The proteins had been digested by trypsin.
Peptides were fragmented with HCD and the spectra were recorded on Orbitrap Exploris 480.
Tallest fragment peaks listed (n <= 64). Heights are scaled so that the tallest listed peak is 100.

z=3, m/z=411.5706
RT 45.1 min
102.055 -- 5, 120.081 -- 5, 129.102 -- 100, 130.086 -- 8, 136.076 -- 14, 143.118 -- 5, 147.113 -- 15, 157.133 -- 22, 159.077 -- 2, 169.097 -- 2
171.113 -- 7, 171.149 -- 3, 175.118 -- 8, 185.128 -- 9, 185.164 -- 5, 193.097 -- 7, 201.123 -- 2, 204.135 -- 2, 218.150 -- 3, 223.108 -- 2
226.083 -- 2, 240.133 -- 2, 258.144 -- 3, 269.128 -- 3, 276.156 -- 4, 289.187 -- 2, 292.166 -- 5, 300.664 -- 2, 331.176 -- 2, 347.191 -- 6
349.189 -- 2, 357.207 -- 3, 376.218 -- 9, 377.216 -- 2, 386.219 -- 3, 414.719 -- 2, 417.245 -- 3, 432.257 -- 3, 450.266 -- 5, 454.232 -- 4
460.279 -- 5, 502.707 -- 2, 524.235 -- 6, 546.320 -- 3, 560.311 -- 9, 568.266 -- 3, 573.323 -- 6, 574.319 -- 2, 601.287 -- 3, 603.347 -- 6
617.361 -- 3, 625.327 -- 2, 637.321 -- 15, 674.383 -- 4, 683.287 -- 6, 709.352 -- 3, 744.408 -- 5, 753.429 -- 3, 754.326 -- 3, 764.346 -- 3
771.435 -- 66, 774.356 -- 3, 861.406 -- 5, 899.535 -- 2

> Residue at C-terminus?
Lysine [K].

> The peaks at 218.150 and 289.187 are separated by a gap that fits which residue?
Between the peaks lies a gap of 71.037, matching alanine (A), for which the residue mass is 71.037.

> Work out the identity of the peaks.
147.113: y1, 218.150: y2, 289.187: y3, 376.218: y4, 546.320: y6, 603.347: y7, 674.383: y8, 771.435: y9, 386.219: y9(2+), 899.535: y10, 450.266: y10(2+), 560.311: y12(2+), 171.113: b2, 744.408: b8, 129.102: y1-H2O, 130.086: y1-NH3, 201.123: y2-NH3, 753.429: y9-H2O, 377.216: y9-H2O(2+), 143.118: a2, 240.133: int GIS-H2O, 258.144: int GIS, 349.189: int GYK, 136.076: imm(Y)

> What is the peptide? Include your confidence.
1. IGYKPAGGISAAK: 99%

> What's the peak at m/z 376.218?
What appears at m/z 376.218 is y4, namely the last 4 residues (SAAK), charge 1+.

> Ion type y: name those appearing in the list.
y1, y2, y3, y4, y6, y7, y8, y9, y10 and y12.

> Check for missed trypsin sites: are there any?
No, none.

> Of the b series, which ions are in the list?
b2 and b8.